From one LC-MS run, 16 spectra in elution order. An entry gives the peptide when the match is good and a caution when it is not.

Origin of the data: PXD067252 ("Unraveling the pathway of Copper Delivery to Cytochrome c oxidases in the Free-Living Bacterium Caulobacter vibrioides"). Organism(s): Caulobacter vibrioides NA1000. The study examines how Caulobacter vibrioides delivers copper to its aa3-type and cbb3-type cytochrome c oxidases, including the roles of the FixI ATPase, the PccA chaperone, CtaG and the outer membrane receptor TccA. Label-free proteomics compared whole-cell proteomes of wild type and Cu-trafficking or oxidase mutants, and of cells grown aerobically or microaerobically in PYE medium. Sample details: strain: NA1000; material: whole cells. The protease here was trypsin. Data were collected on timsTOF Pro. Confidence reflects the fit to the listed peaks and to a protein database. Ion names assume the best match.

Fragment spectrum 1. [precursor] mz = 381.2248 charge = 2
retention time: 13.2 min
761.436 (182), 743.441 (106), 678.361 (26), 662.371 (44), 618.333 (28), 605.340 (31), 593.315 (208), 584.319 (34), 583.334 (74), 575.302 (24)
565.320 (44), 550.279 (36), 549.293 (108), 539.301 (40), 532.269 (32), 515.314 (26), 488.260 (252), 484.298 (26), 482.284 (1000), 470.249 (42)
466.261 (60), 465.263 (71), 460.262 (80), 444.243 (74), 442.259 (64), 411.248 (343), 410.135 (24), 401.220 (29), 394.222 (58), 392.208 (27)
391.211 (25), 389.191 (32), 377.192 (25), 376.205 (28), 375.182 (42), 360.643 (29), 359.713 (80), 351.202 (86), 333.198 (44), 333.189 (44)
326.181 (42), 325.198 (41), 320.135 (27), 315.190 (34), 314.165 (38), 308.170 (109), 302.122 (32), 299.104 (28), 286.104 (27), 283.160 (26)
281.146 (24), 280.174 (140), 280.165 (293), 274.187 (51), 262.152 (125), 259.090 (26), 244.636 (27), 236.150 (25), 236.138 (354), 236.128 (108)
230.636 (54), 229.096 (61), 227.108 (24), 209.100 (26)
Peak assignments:
y4+	482.284
y3+	411.248
b3+	280.165
b5+	488.260
prec+	761.436
b3-H2O+	262.152
int. AHV	308.170
b4+	351.202
a5+	460.262
y3-NH3+	394.222
y2+	274.187
y6+	662.371
b4-H2O+	333.189
y5+	565.320
b5-H2O+	470.249
int. PT(-h2o)AH	389.191
b5++	244.636
y5++	283.160
int. T(-h2o)AHV	391.211
Sequence: VPT(-h2o)AHVR (prob. 85%)

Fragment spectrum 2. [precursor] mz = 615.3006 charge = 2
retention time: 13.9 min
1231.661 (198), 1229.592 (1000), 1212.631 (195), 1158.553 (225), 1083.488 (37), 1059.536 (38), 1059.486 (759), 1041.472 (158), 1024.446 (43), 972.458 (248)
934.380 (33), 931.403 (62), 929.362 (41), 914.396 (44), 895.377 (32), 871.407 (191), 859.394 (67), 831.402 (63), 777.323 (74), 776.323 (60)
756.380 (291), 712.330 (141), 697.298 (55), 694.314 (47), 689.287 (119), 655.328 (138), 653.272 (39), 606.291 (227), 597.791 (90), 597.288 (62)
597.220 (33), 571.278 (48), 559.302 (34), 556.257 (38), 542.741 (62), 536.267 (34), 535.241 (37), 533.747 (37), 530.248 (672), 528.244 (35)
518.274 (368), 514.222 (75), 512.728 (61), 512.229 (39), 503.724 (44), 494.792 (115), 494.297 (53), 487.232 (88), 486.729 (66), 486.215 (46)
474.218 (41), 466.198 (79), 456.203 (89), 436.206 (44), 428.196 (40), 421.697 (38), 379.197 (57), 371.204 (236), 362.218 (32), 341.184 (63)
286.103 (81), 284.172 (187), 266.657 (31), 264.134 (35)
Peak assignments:
prec+	1229.592
y9+	1059.486
y9++	530.248
y4+	518.274
y6+	756.380
y8+	972.458
y3+	371.204
prec-H2O++	606.291
y10+	1158.553
y7+	871.407
y2+	284.172
y9-H2O+	1041.472
b7+	712.330
y5+	655.328
b8+	859.394
y8++	486.729
a8+	831.402
b4-H2O+	341.184
b7-H2O+	694.314
y7++	436.206
b5+	474.218
b10+	1083.488
Sequence: AVSTDTHFSHK (prob. 99%)

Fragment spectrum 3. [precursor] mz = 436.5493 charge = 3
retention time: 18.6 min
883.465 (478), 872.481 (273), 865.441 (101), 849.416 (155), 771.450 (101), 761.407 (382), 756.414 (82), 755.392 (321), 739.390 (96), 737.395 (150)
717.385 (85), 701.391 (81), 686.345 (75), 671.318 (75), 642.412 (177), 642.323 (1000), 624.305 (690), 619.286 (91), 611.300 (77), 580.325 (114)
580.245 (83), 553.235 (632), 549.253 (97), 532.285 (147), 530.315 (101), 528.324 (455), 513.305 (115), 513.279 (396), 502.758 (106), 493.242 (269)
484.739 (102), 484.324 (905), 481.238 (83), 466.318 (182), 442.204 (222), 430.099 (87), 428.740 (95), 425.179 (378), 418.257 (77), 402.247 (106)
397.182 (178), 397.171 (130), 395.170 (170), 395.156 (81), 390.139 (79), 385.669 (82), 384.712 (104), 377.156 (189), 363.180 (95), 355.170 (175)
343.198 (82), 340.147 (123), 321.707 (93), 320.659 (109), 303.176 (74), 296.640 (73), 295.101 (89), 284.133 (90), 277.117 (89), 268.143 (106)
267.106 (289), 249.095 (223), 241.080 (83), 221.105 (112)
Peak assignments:
y6+	642.323
y6-H2O+	624.305
b5+	553.235
y8+	883.465
y5+	513.279
b4+	425.179
int. EHQ-H2O	377.156
a4+	397.182
int. EHQ	395.170
y7-H2O+	737.395
int. EE(-h2o)VG	397.171
y4+	402.247
y3+	303.176
Sequence: SAEHQIEE(-h2o)VGAR (prob. 85%)

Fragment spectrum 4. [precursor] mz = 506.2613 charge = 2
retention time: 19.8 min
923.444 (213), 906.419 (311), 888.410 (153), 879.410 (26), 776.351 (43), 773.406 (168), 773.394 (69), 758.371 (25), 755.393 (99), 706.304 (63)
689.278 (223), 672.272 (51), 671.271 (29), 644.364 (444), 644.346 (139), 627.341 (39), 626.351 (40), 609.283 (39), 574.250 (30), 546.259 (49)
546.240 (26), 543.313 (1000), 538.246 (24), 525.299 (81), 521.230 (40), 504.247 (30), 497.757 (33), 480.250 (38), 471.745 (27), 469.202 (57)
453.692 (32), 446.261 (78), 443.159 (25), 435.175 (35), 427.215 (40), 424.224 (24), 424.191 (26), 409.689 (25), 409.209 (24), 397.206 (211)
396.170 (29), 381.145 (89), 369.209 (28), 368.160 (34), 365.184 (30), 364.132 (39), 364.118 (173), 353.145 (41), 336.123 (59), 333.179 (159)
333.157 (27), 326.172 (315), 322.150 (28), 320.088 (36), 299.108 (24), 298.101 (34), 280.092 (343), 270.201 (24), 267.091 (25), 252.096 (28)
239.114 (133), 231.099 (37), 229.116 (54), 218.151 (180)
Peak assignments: -
Sequence: unassigned

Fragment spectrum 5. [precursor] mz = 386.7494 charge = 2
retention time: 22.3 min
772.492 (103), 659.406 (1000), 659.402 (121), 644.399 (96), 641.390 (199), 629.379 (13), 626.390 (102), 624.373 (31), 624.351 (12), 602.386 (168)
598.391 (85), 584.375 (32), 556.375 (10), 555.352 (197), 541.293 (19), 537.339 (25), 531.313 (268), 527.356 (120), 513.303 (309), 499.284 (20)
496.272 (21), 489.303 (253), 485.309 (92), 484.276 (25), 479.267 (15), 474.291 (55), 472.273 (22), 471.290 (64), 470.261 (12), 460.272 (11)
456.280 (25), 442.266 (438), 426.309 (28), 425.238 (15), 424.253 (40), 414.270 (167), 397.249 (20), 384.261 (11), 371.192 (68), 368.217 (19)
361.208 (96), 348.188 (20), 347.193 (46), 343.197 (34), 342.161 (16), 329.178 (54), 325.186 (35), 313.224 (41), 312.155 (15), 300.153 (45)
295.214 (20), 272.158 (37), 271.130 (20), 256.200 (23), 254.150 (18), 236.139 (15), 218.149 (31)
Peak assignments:
y4-H2O+	442.266
b5+	555.352
a5+	527.356
prec+	772.492
b6+	626.390
y6+	644.399
a6+	598.391
y3+	347.193
b3+	313.224
y2+	218.149
b4+	426.309
b5-H2O+	537.339
b3-H2O+	295.214
y4+	460.272
Sequence: KALIQ(deam)AK (prob. 70%)

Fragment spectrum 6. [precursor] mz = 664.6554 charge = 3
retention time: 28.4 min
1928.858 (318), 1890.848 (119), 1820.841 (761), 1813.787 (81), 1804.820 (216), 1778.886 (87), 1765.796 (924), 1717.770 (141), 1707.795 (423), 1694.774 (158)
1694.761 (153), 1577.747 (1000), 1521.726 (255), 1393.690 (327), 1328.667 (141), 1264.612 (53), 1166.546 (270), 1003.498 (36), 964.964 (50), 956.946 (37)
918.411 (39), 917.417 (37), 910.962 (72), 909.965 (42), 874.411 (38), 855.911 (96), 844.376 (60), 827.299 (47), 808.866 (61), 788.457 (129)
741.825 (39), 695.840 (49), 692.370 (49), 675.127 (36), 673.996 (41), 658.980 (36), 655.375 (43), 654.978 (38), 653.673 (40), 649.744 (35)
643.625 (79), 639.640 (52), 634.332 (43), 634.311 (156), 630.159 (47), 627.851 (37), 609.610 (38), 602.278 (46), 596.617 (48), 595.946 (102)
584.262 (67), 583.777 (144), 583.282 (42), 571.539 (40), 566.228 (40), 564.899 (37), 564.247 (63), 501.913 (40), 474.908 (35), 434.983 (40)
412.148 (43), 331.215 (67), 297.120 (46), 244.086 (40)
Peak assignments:
y14+	1707.795
y11+	1393.690
y9+	1166.546
y12+	1521.726
y15-NH3+	1804.820
y9++	583.777
prec-NH3+++	658.980
Sequence: GLNEGQQVGYELEQ(deam)DRR (prob. 30%)

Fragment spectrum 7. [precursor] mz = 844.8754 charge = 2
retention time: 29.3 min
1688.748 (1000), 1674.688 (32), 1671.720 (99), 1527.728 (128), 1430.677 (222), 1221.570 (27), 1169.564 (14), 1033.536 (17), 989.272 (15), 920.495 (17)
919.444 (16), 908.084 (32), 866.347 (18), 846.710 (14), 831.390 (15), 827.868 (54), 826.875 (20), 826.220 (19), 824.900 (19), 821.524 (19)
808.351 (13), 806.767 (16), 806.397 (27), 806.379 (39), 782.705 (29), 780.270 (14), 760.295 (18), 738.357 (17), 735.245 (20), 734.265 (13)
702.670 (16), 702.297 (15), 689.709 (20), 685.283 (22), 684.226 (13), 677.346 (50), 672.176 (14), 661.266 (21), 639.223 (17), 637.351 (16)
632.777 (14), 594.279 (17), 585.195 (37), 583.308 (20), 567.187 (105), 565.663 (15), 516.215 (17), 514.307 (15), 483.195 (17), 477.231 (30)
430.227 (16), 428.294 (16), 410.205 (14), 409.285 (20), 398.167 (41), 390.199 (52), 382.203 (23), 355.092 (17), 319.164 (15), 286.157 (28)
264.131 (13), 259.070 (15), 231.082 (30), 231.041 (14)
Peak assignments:
y14+	1430.677
y15+	1527.728
b5-NH3+	567.187
y4+	390.199
y7+	677.346
int. PNDA	398.167
y5+	477.231
y8+	806.397
Sequence: C(cam)PPNDANIESLSGGEK selected as M+1 (prob. 30%); else C(cam)PPN(deam)DANIESLSGGEK (prob. 20%)

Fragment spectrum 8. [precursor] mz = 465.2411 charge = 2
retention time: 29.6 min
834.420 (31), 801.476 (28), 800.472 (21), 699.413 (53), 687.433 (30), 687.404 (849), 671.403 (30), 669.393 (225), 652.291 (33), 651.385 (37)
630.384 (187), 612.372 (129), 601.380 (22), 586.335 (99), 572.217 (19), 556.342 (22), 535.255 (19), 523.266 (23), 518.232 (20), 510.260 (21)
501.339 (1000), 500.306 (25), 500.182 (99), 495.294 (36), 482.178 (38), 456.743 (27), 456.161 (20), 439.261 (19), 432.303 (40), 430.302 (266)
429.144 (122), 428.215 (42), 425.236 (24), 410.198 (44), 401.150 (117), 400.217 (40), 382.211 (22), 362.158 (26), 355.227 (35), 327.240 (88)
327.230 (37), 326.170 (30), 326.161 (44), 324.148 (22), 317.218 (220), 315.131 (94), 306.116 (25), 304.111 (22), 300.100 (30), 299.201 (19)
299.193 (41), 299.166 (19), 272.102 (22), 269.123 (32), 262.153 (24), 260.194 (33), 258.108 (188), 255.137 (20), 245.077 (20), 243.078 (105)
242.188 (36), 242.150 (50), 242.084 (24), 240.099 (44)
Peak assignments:
y5+	501.339
y7+	687.404
y4+	430.302
y7-H2O+	669.393
y3+	317.218
int. GEA	258.108
y6+	630.384
y6-H2O+	612.372
b4+	429.144
a4+	401.150
b2+	243.078
b5+	500.182
int. ALG	242.150
int. GEA-H2O	240.099
y2-H2O+	242.188
y2+	260.194
b3+	300.100
Sequence: (pyro)-EMGEALGLK (prob. 75%)

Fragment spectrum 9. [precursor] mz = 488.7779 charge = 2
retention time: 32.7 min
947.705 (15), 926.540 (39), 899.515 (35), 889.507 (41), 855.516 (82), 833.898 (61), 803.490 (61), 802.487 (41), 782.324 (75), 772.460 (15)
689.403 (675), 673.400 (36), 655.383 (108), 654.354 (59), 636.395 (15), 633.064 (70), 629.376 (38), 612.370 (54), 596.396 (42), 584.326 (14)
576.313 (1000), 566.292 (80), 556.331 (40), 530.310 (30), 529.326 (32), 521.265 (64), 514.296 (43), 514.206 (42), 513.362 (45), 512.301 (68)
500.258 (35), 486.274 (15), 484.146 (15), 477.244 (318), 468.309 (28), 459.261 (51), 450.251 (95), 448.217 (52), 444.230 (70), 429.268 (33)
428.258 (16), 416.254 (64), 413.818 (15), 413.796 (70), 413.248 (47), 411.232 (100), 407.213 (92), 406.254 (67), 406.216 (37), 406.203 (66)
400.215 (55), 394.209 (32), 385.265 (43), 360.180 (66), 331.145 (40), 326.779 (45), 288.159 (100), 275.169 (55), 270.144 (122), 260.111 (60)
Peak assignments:
y6+	576.313
y7+	689.403
y5+	477.244
b3-H2O+	270.144
b3+	288.159
y3+	275.169
y8+	802.487
y9+	889.507
int. AMGA	331.145
y4+	406.216
Sequence: SSLIVAMGAK (prob. 99%)

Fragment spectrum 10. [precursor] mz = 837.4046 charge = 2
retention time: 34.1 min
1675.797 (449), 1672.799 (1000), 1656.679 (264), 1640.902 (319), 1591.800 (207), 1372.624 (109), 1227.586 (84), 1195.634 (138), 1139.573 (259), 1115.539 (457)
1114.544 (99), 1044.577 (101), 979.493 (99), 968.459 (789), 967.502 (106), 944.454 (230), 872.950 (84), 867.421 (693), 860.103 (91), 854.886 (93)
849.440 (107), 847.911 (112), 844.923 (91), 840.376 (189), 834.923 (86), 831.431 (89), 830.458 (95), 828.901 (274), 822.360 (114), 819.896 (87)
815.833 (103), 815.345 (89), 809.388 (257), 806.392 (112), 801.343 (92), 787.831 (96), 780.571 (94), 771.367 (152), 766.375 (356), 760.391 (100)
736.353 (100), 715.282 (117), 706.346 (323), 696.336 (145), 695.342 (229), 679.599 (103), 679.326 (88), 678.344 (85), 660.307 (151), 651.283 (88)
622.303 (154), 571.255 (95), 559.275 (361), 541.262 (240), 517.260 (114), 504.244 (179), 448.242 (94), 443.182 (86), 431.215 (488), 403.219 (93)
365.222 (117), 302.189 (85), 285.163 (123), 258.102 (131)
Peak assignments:
y9+	968.459
y8+	867.421
b4+	431.215
y10+	1115.539
b5+	559.275
y7+	766.375
b6+	706.346
prec-NH3++	828.901
b5-H2O+	541.262
y6+	695.342
int. VEQF	504.244
y11++	622.303
y3+	365.222
y12+	1372.624
y13++	736.353
a4+	403.219
a6+	678.344
Sequence: TTVEQFTTASN(deam)QAFK (prob. 55%); else TTVEQFTTASNQ(deam)AFK (prob. 45%)

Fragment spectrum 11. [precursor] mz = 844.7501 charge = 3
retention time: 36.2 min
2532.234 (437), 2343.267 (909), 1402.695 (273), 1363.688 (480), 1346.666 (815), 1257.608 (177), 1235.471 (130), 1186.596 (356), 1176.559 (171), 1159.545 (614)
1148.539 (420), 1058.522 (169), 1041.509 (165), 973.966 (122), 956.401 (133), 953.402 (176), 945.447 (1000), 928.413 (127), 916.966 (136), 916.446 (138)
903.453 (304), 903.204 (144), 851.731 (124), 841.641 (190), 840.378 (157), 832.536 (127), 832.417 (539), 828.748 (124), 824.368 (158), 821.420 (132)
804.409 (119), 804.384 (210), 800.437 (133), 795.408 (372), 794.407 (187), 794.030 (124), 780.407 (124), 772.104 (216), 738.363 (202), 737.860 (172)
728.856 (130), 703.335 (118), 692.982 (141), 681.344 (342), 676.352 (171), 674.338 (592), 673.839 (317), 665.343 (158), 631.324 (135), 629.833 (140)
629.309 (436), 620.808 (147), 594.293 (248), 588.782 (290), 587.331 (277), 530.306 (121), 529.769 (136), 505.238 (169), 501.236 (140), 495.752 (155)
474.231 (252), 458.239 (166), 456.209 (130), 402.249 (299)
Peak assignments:
y8+	945.447
b13+	1346.666
b11-NH3+	1159.545
prec+	2532.234
y11++	629.309
y10+	1186.596
b13++	673.839
b8+	903.453
y3+	402.249
b11++	588.782
y5+	587.331
b7+	804.384
b14++ iso1	738.363
b15++	794.407
y11+	1257.608
b14++	737.860
b11+	1176.559
b4+	505.238
y9+	1058.522
y9-NH3+	1041.509
y11-NH3++	620.808
b9-NH3++	501.236
y9++	529.769
b14-H2O++	728.856
y8-NH3+	928.413
y4+	530.306
Sequence: KNFDGLEVDGTVAQINQ(deam)DGQLNR (prob. 35%); else KNFDGLEVDGTVAQIN(deam)QDGQLNR (prob. 20%); else KNFDGLEVDGTVAQINQDGQ(deam)LNR (prob. 5%)

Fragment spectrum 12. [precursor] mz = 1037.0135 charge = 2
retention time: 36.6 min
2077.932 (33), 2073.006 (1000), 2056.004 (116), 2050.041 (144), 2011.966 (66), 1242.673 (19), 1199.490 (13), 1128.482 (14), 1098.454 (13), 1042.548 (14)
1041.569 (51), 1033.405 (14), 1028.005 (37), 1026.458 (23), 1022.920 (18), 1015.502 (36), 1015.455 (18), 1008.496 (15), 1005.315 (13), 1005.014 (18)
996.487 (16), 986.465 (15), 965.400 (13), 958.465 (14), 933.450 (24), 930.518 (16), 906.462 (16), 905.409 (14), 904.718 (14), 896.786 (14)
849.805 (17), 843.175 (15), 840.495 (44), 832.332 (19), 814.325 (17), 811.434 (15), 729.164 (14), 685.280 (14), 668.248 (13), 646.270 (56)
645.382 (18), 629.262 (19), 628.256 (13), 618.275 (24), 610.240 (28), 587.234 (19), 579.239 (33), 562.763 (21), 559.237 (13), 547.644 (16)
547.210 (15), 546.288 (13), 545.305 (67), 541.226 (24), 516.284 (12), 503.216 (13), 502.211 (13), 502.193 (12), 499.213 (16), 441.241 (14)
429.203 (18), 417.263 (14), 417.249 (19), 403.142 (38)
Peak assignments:
prec+	2073.006
y4+	545.305
b7+	646.270
y9+	1041.569
y7+	840.495
prec-H2O++	1028.005
a7+	618.275
b9+	832.332
y3+	417.249
b9-H2O+	814.325
y19++	1008.496
b12-H2O+	1128.482
b8-H2O+	685.280
b7-H2O+	628.256
Sequence: GSTGEDVGESLNSPVVQQ(deam)LR (prob. 75%); else GSTGEDVGESLNSPVVQ(deam)QLR (prob. 10%)

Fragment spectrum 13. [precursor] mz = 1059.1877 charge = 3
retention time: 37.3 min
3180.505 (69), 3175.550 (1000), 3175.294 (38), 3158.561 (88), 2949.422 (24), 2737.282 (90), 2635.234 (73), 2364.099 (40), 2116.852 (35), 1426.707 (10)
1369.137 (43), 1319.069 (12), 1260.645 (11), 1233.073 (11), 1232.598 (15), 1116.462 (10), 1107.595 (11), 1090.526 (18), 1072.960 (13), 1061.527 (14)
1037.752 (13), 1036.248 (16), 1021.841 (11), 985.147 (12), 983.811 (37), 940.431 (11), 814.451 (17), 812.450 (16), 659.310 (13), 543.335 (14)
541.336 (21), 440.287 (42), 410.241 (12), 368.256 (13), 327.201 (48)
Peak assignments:
prec+	3175.550
y26+	2635.234
b3+	327.201
b4+	440.287
y23+	2364.099
b5+	541.336
b8+	812.450
y18++	940.431
Sequence: VQVLTN(deam)GVGQIDASALSPDHQVATDPGEAER (prob. 55%)

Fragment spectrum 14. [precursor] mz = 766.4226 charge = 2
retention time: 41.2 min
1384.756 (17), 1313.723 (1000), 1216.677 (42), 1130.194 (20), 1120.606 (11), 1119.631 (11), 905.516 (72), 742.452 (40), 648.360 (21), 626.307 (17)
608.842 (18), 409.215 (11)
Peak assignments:
y12+	1313.723
y8+	905.516
y11+	1216.677
y7+	742.452
y12-H2O++	648.360
y11++	608.842
y13+	1384.756
y10+	1119.631
Sequence: FAPPDVYGANLVLR (prob. 90%)

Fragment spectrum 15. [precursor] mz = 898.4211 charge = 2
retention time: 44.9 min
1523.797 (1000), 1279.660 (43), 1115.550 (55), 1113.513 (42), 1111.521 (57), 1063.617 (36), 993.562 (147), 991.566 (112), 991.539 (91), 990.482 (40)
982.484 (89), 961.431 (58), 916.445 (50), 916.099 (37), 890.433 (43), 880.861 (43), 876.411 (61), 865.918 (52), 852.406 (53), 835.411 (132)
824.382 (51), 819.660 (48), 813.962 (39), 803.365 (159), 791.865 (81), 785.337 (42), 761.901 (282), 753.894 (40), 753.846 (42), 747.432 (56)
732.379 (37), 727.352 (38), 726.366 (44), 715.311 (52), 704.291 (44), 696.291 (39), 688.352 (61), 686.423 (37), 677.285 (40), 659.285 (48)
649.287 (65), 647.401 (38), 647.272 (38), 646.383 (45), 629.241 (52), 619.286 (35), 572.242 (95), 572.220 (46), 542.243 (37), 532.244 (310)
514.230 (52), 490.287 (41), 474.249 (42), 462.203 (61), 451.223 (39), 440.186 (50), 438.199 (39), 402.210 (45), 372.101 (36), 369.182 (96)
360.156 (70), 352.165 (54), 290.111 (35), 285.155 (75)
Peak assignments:
y7+	835.411
y8+	982.484
y14++	791.865
b3+	285.155
y6+	688.352
b9+	961.431
y9+	1111.521
b6+	572.220
Sequence: NVADN(deam)GIEFFPMGDIR (prob. 75%)

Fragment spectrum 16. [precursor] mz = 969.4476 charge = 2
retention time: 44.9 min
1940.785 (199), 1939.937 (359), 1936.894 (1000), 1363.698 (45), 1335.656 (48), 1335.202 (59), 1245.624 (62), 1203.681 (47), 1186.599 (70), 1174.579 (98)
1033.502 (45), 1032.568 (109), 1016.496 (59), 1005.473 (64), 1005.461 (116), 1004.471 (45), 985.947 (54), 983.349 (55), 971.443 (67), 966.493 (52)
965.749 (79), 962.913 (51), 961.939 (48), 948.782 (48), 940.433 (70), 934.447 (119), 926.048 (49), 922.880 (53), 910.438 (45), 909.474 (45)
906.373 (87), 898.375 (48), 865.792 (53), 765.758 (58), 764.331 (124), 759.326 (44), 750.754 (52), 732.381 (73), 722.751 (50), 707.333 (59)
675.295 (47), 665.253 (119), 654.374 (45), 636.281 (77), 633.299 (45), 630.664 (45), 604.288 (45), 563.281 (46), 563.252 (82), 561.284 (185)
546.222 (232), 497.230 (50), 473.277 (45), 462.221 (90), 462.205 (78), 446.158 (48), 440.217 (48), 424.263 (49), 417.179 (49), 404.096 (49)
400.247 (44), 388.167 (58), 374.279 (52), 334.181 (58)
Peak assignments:
b5+	546.222
y5+	561.284
b7+	764.331
b9+	934.447
y10+	1174.579
y4+	462.221
y11+	1245.624
b4+	417.179
y8+	1004.471
Sequence: MVDAEFAGIWQ(deam)QVEADK (prob. 45%); else MVDAEFAGIWQQ(deam)VEADK (prob. 40%)